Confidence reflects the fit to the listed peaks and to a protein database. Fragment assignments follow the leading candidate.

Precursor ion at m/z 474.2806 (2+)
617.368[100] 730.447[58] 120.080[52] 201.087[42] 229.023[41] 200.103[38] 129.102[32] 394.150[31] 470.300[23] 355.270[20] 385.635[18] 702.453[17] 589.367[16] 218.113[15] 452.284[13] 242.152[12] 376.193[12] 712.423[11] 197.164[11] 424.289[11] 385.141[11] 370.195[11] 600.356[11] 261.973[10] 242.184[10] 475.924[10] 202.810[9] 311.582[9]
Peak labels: immonium F (120.080), y2-H2O (200.103), y2-NH3 (201.087), y2 (218.113), internal LQ (242.152), b2 (242.184), b3 (355.270), b4-H2O (452.284), b4 (470.300), a5 (589.367), b5 (617.368), a6 (702.453), b6 (730.447)
Rank 1: KLIDFLQA (confidence 0.99)
Modifications: none; Chemical formula: C45H74N10O12; Monoisotopic mass: 946.5488 Da; Precursor mass error: -2.2 ppm; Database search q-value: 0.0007; Source protein: Citron Rho-interacting kinase (CIT, O14578); Taxon: Homo sapiens; Observed mass: 946.547 Da; Order not fixed by the main ion series: K1-L2, Q7-A8

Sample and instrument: The sample is from Homo sapiens. Protease used: Lys-N. The mass spectrometer used was Orbitrap Eclipse, with HCD as the fragmentation method.